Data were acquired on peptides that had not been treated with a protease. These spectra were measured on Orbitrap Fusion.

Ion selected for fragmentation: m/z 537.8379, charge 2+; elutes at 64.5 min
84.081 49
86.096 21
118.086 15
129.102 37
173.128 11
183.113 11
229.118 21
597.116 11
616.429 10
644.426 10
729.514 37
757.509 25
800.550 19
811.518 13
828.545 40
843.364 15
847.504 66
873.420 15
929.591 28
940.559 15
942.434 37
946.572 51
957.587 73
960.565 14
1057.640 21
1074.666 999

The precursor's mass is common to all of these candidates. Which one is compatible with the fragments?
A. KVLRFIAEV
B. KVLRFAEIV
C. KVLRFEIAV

The answer is A. b and y ions matched to peaks: 7 for A, 5 for B and 5 for C.

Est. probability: 0.99
Fragment annotation: {"imm. K-NH3": 84.081, "imm. L/I": 86.096, "y1+": 118.086, "y2-H2O+": 229.118, "a5+": 616.429, "b5+": 644.426, "a6+": 729.514, "b6+": 757.509, "a7+": 800.550, "b7-NH3+": 811.518, "b7+": 828.545, "y7+": 847.504, "a8+": 929.591, "b8-NH3+": 940.559, "y8+": 946.572, "b8+": 957.587, "precursor+": 1074.666}